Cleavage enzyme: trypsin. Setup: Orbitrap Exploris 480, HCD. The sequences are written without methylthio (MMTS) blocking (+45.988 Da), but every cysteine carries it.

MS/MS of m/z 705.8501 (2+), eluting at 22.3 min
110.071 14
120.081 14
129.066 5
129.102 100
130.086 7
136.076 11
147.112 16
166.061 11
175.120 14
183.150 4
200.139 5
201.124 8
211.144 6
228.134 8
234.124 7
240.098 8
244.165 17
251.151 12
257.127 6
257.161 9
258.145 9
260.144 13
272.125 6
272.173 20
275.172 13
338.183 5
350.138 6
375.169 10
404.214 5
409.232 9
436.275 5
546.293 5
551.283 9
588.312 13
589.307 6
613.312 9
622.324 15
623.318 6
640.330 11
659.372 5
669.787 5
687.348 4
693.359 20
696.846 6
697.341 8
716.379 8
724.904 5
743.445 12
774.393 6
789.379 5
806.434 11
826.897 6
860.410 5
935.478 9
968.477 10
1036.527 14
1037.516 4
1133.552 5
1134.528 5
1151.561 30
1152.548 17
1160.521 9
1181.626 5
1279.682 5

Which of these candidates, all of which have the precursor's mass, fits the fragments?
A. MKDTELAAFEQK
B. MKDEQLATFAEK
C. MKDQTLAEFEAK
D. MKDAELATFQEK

A. Count the b and y ions that match: 15 for A, 6 for B, 7 for C and 9 for D.

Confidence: confident
Marked peaks: 120.08 = immonium F, 129.10 = y1-H2O, 130.09 = y1-NH3, 147.11 = y1, 257.16 = y2-H2O, 258.15 = y2-NH3, 260.14 = b2, 275.17 = y2, 338.18 = y6-H2O^2, 375.17 = b3, 404.21 = y3, 551.28 = y4, 622.32 = y5, 640.33 = y11^2, 693.36 = y6, 696.85 = precursor-H2O^2, 697.34 = precursor-NH3^2, 789.38 = b7, 806.43 = y7, 860.41 = b8, 935.48 = y8, 1036.53 = y9, 1133.55 = y10-H2O, 1134.53 = y10-NH3, 1151.56 = y10